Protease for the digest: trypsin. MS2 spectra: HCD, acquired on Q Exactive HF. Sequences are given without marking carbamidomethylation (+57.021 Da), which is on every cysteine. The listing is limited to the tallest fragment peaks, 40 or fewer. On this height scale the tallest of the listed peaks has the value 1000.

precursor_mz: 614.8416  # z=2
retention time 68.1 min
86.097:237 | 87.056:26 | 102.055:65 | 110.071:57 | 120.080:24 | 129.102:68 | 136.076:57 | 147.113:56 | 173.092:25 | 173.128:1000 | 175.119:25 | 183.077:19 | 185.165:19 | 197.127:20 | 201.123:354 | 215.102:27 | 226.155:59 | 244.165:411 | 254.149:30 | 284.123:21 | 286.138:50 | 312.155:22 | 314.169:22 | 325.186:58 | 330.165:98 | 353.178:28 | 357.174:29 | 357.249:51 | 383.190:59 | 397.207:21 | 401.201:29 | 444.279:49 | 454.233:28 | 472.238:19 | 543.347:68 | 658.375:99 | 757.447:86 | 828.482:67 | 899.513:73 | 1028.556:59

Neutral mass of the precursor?
Mass (neutral) 1227.669 Da, computed as (m/z − 1.00728) × 2.

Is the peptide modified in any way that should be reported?
Nope.

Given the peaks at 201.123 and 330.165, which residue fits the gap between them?
A gap of 129.042 fits glutamate (E), residue mass 129.043.

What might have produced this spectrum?
SLEAAVDVSLPK (99%)

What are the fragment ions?
86.097 (imm. L/I); 102.055 (imm. E); 129.102 (y1-H2O); 147.113 (y1); 173.128 (a2); 201.123 (b2); 215.102 (internal VD); 226.155 (y2-H2O); 244.165 (y2); 286.138 (internal AVD); 312.155 (b3-H2O); 314.169 (internal LEA); 330.165 (b3); 357.174 (internal AAVD); 357.249 (y3); 383.190 (b4-H2O); 401.201 (b4); 444.279 (y4); 454.233 (b5-H2O); 472.238 (b5); 543.347 (y5); 658.375 (y6); 757.447 (y7); 828.482 (y8); 899.513 (y9); 1028.556 (y10)